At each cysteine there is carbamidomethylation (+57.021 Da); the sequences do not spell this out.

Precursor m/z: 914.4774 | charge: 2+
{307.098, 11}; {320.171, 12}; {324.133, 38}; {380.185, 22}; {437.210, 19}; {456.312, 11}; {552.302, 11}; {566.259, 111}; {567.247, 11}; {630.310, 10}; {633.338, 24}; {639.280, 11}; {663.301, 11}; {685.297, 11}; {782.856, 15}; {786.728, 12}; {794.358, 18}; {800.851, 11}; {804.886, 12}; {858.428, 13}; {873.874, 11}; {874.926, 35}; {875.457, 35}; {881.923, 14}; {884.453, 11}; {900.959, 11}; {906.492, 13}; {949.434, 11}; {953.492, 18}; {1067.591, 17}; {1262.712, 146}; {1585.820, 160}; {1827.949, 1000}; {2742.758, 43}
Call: LEHGEPVLATAISSFTR
Confidence: 0.90
PTMs: none
Formula: C81H130N22O26
Calculated mass: 1826.9527 Da
Backbone bonds with an ion: 6 of 16
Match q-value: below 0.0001
Taxon: Bos taurus
Precursor neutral mass: 1826.940 Da
Matched peaks: y9 953.49, y12 1262.71, y15 1585.82, b3 380.19, b4 437.21, b5 566.26, b6 663.30, b8 875.46, p 1827.95

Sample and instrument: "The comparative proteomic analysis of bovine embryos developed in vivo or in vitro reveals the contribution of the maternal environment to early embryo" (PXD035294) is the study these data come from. Taxon: Bos taurus. The digest was prepared with trypsin. Run on timsTOF.